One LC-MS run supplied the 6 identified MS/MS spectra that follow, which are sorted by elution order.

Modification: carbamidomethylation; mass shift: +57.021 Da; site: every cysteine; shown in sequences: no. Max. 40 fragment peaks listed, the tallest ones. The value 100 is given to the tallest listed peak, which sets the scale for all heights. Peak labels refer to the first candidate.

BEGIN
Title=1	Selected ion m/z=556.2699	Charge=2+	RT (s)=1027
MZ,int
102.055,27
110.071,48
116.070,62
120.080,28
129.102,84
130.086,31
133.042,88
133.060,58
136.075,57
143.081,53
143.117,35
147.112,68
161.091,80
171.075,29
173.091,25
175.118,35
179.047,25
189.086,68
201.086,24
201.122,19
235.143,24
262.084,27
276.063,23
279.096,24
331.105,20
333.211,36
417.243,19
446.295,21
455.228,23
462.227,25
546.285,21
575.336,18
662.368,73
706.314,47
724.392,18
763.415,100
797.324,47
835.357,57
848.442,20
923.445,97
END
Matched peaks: 147.112 = y(1) +K, 333.211 = y(3) +SV, 446.295 = y(4) +L, 575.336 = y(5) +E, 662.368 = y(6) +S, 763.415 = y(7) +T, 923.445 = y(8) +C, 462.227 = y(8)^2, 189.086 = b(2) +ST, 129.102 = y(1)-H2O, 130.086 = y(1)-NH3, 171.075 = b(2)-H2O, 331.105 = b(3)-H2O, 161.091 = a(2), 102.055 = imm(E), 133.042 = imm(C(cam))
Assignment: STCTSELSVK [high, 99%]
Formula: C44H78N12O19S; Cleavages seen: 7 of 9; Source protein: Titin-like isoform X3 (LOC116288075, A0A6P8HDK5); Location: 5116-5125; Stretches of unproven order: S1-T2, S8-V9

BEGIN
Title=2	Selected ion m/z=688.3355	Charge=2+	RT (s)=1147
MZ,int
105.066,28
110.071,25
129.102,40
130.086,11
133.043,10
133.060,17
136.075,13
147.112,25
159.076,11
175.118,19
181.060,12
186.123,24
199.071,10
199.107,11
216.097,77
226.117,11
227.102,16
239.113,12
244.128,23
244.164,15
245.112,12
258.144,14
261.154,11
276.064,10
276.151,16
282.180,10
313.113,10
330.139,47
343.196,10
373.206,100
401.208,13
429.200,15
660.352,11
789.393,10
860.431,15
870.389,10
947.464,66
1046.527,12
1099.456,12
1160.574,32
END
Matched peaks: 147.112 = y(1) +K, 276.151 = y(2) +E, 373.206 = y(3) +P, 660.352 = y(6) +SSI, 789.393 = y(7) +E, 860.431 = y(8) +A, 947.464 = y(9) +S, 1046.527 = y(10) +V, 1160.574 = y(11) +N, 216.097 = b(2) +SQ, 330.139 = b(3) +N, 129.102 = y(1)-H2O, 130.086 = y(1)-NH3, 258.144 = y(2)-H2O, 199.071 = b(2)-NH3, 313.113 = b(3)-NH3, 159.076 = internal SA, 199.107 = internal PE-CO, 227.102 = internal PE
Assignment: SQNVSAESSIPEK [high, 99%]
Formula: C56H94N16O24; Cleavages seen: 9 of 12; Source protein: Uncharacterized protein LOC116307925 (LOC116307925, A0A6P8J2B8); Location: 1103-1115; Stretches of unproven order: S1-Q2, S8-I10

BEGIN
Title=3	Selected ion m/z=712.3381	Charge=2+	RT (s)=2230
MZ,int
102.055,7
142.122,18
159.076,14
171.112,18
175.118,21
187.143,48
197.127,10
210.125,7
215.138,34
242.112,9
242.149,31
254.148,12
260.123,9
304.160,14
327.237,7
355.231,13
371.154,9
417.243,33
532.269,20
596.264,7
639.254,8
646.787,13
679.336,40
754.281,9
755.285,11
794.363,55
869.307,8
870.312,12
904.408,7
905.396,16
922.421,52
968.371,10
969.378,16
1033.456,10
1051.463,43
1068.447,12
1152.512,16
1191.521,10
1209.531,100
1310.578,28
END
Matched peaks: 175.118 = y(1) +R, 304.160 = y(2) +E, 417.243 = y(3) +I, 532.269 = y(4) +D, 679.336 = y(5) +F, 794.363 = y(6) +D, 922.421 = y(7) +Q, 1051.463 = y(8) +E, 1152.512 = y(9) +T, 1209.531 = y(10) +G, 1310.578 = y(11) +T, 215.138 = b(2) +IT, 904.408 = y(7)-H2O, 905.396 = y(7)-NH3, 1033.456 = y(8)-H2O, 1191.521 = y(10)-H2O, 596.264 = y(10)-H2O^2, 646.787 = y(11)-H2O^2, 197.127 = b(2)-H2O, 254.148 = b(3)-H2O, 187.143 = a(2), 159.076 = internal TG, 242.112 = internal TGT-H2O, 260.123 = internal TGT, 102.055 = imm(E)
Assignment: ITGTEQDFDIER [high, 99%]
Formula: C60H94N16O24; Cleavages seen: 11 of 11; Source protein: Chymotrypsin-like elastase family member 2A (LOC116287656, A0A6P8HBZ9); Location: 291-302; Stretches of unproven order: none

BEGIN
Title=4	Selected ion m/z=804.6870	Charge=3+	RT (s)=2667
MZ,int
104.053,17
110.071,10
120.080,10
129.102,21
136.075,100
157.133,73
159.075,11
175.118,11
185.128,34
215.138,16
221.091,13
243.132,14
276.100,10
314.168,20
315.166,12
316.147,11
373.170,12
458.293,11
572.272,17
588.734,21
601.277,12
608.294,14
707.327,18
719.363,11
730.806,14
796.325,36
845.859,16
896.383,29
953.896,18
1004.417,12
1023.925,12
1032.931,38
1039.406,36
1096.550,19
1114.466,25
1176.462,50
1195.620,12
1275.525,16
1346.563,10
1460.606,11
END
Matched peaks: 175.118 = y(1) +R, 707.327 = y(7), 1039.406 = y(10) +GCD, 1176.462 = y(11) +H, 588.734 = y(11)^2, 1275.525 = y(12) +V, 1346.563 = y(13) +A, 1460.606 = y(14) +N, 730.806 = y(14)^2, 796.325 = y(15)^2 +M, 845.859 = y(16)^2 +V, 896.383 = y(17)^2 +T, 953.896 = y(18)^2 +D, 1004.417 = y(19)^2 +T, 1032.931 = y(20)^2 +G, 1114.466 = y(21)^2 +Y, 185.128 = b(2) +AL, 1023.925 = y(20)-H2O^2, 157.133 = a(2), 159.075 = internal GT, 221.091 = internal YG, 316.147 = internal DTV, 104.053 = imm(M), 110.071 = imm(H), 136.075 = imm(Y)
Assignment: ALYGTDTVMNAVHGCDSSESAAR [high, 99%]
Formula: C97H154N30O38S2; Cleavages seen: 14 of 22; Source protein: guanylate kinase (LOC116288068, A0A6P8H575); Location: 335-357; Stretches of unproven order: A1-L2, G14-D16, S17-A22

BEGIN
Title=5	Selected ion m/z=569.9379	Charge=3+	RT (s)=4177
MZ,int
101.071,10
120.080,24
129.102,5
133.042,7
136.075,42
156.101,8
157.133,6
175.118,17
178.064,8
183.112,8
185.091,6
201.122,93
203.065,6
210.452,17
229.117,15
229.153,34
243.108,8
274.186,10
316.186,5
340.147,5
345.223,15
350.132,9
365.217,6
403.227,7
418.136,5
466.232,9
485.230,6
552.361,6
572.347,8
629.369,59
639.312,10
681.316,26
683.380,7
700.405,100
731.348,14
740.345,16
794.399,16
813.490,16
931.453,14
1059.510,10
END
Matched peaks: 175.118 = y(1) +R, 274.186 = y(2) +V, 403.227 = y(3) +E, 681.316 = y(5) +YD, 794.399 = y(6) +I, 931.453 = y(7) +H, 466.232 = y(7)^2, 1059.510 = y(8) +Q, 639.312 = y(10)^2 +FA, 740.345 = y(12)^2 +SD, 229.117 = b(2) +DI, 201.122 = a(2), 203.065 = internal SD, 350.132 = internal SDF, 101.071 = imm(Q), 120.080 = imm(F), 136.075 = imm(Y)
Assignment: DISDFAQHIYDEVR [high, 99%]
Formula: C75H110N20O26; Cleavages seen: 9 of 13; Source protein: Uncharacterized protein LOC116299338 (LOC116299338, A0A6P8I773); Location: 541-554; Stretches of unproven order: D1-I2, S3-D4, F5-A6, Y10-D11

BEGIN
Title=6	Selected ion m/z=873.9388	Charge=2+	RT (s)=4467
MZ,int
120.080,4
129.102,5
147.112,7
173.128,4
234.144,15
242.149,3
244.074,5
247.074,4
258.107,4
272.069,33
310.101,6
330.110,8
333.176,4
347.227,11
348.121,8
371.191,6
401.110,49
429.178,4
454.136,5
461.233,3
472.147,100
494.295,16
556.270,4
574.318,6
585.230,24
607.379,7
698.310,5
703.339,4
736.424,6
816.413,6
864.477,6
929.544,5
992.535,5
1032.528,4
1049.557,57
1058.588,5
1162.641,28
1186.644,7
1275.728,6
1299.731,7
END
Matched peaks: 147.112 = y(1) +K, 234.144 = y(2) +S, 347.227 = y(3) +L, 494.295 = y(4) +F, 607.379 = y(5) +L, 736.424 = y(6) +E, 864.477 = y(7) +Q, 992.535 = y(8) +Q, 1049.557 = y(9) +G, 1162.641 = y(10) +L, 1275.728 = y(11) +L, 272.069 = b(2) +[-17.0265]-QC, 401.110 = b(3) +E, 472.147 = b(4) +A, 585.230 = b(5) +L, 698.310 = b(6) +L, 129.102 = y(1)-H2O, 1032.528 = y(9)-NH3, 454.136 = b(4)-H2O, 244.074 = a(2), 258.107 = internal QE, 371.191 = internal QEL, 120.080 = imm(F)
Assignment: [-17.0265]-QCEALLGQQELFLSK [high, 99%]
Formula: C77H123N19O25S; Cleavages seen: 13 of 14; Source protein: Spectrin beta chain (LOC116290061, A0A6P8HCV3); Location: 1225-1239; Stretches of unproven order: Q1-C2

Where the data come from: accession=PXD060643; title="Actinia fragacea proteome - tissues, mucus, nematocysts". Sample: Actinia fragacea. Sample details: extract: SDT buffer protein extract, trypsin digest. Proteolysis: trypsin. Acquired on Q Exactive HF.